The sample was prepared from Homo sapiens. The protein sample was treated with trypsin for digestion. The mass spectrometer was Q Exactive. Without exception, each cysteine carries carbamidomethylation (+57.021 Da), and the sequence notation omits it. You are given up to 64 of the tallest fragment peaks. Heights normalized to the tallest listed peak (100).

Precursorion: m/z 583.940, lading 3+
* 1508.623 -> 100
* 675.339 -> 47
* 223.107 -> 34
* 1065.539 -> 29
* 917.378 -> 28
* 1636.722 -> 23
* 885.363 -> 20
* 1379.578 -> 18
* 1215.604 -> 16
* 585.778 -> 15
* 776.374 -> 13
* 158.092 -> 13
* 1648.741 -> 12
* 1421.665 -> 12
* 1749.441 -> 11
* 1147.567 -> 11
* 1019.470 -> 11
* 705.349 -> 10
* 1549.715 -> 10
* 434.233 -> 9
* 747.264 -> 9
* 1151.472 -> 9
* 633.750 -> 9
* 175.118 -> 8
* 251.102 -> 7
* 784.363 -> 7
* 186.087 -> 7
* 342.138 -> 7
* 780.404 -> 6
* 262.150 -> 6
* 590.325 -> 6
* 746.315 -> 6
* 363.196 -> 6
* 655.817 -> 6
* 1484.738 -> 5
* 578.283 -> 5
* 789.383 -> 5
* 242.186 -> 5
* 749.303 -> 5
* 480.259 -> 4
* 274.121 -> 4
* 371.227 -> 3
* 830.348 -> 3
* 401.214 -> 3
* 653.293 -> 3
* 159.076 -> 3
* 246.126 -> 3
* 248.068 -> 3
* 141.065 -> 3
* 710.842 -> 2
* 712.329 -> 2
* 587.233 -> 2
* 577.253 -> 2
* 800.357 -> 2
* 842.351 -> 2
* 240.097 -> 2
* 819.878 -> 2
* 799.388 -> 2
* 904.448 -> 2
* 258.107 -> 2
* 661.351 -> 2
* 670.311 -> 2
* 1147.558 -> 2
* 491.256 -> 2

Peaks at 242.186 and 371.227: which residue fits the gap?
The difference is 129.041, which corresponds to glutamate (E), residue mass 129.043.

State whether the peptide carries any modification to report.
Negative.

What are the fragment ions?
- 175.118: y1
- 262.150: y2
- 577.253: y5
- 1151.472: y9
- 633.750: y10^2
- 1379.578: y11
- 1508.623: y12
- 1636.722: y13
- 242.186: b2
- 371.227: b3
- 158.092: y1-NH3

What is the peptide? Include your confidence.
1. LKEIDEECRGEESR: firm

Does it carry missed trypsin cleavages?
2 altogether: after K2 and R9.

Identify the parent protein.
Actin filament-associated protein 1-like 2 (AFAP1L2, Q8N4X5), residues 716 to 729.